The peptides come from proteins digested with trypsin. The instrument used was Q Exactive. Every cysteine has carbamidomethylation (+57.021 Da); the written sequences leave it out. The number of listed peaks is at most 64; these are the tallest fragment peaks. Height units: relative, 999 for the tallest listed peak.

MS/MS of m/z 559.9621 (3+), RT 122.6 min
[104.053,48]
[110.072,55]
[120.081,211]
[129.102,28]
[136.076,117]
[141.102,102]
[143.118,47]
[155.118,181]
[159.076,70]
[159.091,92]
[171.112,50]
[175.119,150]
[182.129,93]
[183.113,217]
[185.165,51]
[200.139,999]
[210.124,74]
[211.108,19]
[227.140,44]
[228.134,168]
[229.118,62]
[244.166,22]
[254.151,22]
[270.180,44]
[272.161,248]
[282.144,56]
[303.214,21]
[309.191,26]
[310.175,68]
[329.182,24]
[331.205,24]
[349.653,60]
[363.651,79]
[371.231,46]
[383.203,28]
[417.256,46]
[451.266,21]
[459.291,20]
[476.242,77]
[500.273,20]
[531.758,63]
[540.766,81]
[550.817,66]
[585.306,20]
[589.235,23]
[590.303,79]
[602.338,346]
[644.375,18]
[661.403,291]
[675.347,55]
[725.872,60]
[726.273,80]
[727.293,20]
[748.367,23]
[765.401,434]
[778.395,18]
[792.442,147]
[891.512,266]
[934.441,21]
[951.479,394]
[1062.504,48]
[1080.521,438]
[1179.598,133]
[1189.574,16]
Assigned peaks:
m/z 175.119: y1 +R
m/z 303.214: y2 +K
m/z 417.256: y3 +N
m/z 602.338: y5 +GQ
m/z 765.401: y6 +Y
m/z 383.203: y6²⁺
m/z 951.479: y7 +W
m/z 476.242: y7²⁺
m/z 1080.521: y8 +E
m/z 540.766: y8²⁺
m/z 1179.598: y9 +V
m/z 590.303: y9²⁺
m/z 675.347: y11²⁺ +GL
m/z 725.872: y12²⁺ +T
m/z 228.134: b2 +NI
m/z 329.182: b3 +T
m/z 585.306: y5-NH3
m/z 748.367: y6-NH3
m/z 1062.504: y8-H2O
m/z 531.758: y8-H2O²⁺
m/z 210.124: b2-H2O
m/z 211.108: b2-NH3
m/z 200.139: a2
m/z 143.118: int GL-CO
m/z 159.076: int TG
m/z 171.112: int GL
m/z 229.118: int VE
m/z 254.151: int ITG-H2O
m/z 270.180: int GLV
m/z 272.161: int ITG
m/z 371.231: int TGLV
m/z 136.076: imm Y
m/z 159.091: imm W
Peptide: NITGLVEWYGQNKR [very strong]
Mods: none
Matched intensity: 66%
Bonds covered: 10 of 13
Neutral mass: 1676.864 Da
Stretches of unproven order: N1-I2, G4-L5, G10-Q11